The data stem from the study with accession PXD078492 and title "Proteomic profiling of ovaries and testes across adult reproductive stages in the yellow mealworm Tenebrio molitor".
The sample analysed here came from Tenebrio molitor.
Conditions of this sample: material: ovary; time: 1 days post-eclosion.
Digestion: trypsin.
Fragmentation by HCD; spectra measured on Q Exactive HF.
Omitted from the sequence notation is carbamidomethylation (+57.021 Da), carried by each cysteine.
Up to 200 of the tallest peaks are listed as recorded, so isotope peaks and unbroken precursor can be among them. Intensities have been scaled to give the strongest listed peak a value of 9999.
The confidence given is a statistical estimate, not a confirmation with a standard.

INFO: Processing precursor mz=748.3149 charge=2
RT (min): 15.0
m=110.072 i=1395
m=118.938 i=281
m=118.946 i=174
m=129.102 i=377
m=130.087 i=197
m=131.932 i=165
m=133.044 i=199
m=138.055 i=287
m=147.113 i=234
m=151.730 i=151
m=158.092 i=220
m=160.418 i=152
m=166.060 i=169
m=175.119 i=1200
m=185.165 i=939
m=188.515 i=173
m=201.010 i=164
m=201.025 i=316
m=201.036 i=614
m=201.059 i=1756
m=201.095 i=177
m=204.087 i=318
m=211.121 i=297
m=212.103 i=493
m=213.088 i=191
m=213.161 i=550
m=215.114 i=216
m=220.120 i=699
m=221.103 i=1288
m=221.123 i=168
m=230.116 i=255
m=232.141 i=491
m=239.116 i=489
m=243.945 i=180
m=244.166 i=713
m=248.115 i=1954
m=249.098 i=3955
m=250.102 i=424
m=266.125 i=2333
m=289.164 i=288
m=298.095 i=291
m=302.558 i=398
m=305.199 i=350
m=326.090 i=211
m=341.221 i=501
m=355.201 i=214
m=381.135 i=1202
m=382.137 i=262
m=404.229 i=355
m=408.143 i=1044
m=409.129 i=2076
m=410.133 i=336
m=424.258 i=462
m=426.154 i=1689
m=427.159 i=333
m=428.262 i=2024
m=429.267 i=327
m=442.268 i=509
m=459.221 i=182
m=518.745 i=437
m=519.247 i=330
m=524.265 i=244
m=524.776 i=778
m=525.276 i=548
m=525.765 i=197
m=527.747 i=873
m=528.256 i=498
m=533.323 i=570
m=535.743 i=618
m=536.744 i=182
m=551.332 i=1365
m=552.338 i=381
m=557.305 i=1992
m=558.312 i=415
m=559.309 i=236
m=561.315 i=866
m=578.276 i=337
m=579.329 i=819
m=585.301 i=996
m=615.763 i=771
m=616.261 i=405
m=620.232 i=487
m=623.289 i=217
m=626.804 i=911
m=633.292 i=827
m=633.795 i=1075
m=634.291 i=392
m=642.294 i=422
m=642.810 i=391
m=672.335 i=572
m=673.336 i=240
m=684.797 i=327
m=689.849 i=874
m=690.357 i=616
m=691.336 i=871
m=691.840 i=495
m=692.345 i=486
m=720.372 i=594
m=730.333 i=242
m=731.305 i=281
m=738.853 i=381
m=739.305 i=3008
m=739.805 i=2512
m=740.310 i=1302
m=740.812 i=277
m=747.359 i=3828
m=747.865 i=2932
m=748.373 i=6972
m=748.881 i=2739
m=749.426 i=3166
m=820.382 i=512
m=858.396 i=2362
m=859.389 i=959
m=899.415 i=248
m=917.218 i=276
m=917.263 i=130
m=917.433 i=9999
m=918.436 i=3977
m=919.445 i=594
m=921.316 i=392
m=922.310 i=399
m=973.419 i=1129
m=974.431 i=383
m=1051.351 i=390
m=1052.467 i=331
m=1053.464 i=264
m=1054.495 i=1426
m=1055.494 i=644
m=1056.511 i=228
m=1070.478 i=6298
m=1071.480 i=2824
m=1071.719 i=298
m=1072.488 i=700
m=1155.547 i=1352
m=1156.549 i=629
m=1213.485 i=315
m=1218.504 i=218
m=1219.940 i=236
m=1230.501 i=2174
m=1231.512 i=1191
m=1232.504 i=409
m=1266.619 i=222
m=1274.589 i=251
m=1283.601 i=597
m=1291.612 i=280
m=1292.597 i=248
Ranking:
  QHCPDGEDEPVGR [confident]
Formula: C59H90N20O24S | Precursor error: -0.3 ppm | Matched intensity: 40% | Bond coverage: 9 of 12 | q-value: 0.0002 | Protein's organism: Tenebrio molitor
Annotation: imm(H) = 110.07; imm(C(cam)) = 133.04; y(1)-NH3 = 158.09; y(1) = 175.12; PD internal = 213.09; y(2)-NH3 = 215.11; y(2) = 232.14; b(2)-H2O = 248.12; b(2)-NH3 = 249.10; b(2)-NH3 isotope = 250.10; b(2) = 266.13; HC internal = 298.10; b(3)-H2O = 408.14; b(3)-NH3 = 409.13; b(3)-NH3 isotope = 410.13; b(3) = 426.15; b(3) isotope = 427.16; y(4) = 428.26; y(4) isotope = 429.27; y(10)++ = 535.74; y(5) = 557.31; y(5) isotope = 558.31; y(11)++ = 615.76; y(11)++ isotope = 616.26; b(5)-H2O = 620.23; y(6) = 672.34; y(6) isotope = 673.34; precursor-H2O++ = 739.31; precursor-H2O++ isotope = 739.81; precursor-H2O++ 2nd isotope = 740.31; precursor-H2O++ 3rd isotope = 740.81; y(8) = 858.40; b(8)-H2O = 921.32; b(8)-NH3 = 922.31; y(9) = 973.42; b(9)-NH3 = 1051.35; y(10)-H2O = 1052.47; y(10)-H2O isotope = 1053.46; y(10) = 1070.48; y(10) isotope = 1071.48; y(10) 2nd isotope = 1072.49; y(11)-NH3 = 1213.49; y(11) = 1230.50; y(11) isotope = 1231.51
Apparently also in the isolation window: LVQTHPESAEQTR [z=2] - b(2) = 213.16; b(3) = 341.22; b(4) = 442.27; b(5) = 579.33; y(6) = 691.34; y(7) = 820.38; y(8) = 917.43; y(9) = 1054.50; y(10) = 1155.55; y(11) = 1283.60